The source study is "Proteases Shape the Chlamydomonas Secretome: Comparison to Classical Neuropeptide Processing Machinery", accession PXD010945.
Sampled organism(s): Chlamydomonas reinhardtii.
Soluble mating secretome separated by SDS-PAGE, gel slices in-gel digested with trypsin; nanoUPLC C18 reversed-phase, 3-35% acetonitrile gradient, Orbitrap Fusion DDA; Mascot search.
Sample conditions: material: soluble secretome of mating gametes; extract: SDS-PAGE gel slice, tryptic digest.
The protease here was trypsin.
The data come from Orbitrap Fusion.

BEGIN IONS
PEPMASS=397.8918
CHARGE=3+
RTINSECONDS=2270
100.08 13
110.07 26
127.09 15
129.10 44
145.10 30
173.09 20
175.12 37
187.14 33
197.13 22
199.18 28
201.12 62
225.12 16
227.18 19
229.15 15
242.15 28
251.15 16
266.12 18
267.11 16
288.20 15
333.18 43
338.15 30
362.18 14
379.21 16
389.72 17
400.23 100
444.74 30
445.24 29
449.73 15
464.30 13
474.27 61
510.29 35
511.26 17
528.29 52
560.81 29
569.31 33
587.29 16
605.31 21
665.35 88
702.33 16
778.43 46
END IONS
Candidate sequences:
  ATLQLHQPQR, secure
PTMs: none; Monoisotopic mass: 1190.6520 Da; Precursor mass error: +1.3 ppm; Share of listed intensity explained: 54%; Protein's organism: Chlamydomonas reinhardtii; Precursor neutral mass: 1190.654 Da
Assigned peaks: y1+ = 175.12, y3+ = 400.23, y4+ = 528.29, y5+ = 665.35, y5++ = 333.18, y6+ = 778.43, y6++ = 389.72, y8++ = 510.29, y9++ = 560.81, b2+ = 173.09, y4-NH3+ = 511.26, y7-NH3++ = 445.24, a2+ = 145.10, LQ internal = 242.15, LH internal = 251.15, HQ internal = 266.12, QLH internal = 379.21, H immonium = 110.07